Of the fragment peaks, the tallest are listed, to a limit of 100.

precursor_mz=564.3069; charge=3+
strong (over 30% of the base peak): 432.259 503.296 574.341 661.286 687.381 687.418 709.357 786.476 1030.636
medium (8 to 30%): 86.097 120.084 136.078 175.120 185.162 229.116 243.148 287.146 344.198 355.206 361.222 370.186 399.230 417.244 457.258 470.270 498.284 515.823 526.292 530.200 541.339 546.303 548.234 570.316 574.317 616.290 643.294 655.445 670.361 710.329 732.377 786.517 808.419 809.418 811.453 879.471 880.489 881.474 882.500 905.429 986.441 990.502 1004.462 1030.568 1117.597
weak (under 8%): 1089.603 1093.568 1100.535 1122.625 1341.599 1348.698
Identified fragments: y1 +R 175.120; y3 +VS 361.222; y4 +A 432.259; y5 +A 503.296; y6 +A 574.341; y7 +L 687.418; b8 905.429; y3-NH3 344.198; y5-H2O²⁺ 243.148; b5-H2O 530.200; b6-H2O 643.294; immonium L/I 86.097; immonium F 120.084
Top hit: SQTAC(cam)LPFVLAAAVSR (confidence 98%)
Formula: C74H123N21O22S
Calculated mass: 1689.8872 Da
Precursor mass error: +6.9 ppm
Share of listed intensity explained: 32%
Bonds covered: 7 of 15
Observed mass: 1689.899 Da

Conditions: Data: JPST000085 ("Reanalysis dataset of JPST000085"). Organism(s): Homo sapiens. Experimental condition: strain: 585A1 induced pluripotent stem cell line; material: cells. Digestion protease: trypsin. Source instrument: TripleTOF 5600.